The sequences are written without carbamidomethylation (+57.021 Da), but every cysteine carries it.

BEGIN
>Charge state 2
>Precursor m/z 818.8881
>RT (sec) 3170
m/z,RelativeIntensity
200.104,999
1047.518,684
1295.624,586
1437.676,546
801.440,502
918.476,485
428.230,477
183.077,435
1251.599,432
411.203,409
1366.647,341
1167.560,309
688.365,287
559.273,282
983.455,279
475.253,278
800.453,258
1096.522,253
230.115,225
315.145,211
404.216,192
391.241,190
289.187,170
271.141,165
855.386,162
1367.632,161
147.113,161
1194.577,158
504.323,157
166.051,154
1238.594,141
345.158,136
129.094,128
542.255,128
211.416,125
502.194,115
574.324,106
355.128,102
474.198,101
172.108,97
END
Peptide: AQADGFEVMNVADAAK
Certainty: 0.99
Formula: C69H109N19O25S
Precursor mass error: +3.3 ppm
Explained intensity: 51%
Protein match: Ketol-acid reductoisomerase (NADP(+)) (ilvC, Q57CC7)
Position in protein: 57-72
Observed mass: 1635.762 Da
Order taken from the database: A1-Q2, V8-M9
What each peak is: 147.113 is y1, 172.108 is a2, 183.077 is b2-NH3, 200.104 is b2, 271.141 is b3, 289.187 is y3, 345.158 is int(VMN), 404.216 is y4, 475.253 is y5, 574.324 is y6, 688.365 is y7, 918.476 is y9, 1047.518 is y10, 1194.577 is y11, 1251.599 is y12, 1366.647 is y13, 1437.676 is y14

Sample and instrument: The origin of the sample is Brucella abortus. The peptides result from digestion with trypsin. Instrument: Q Exactive.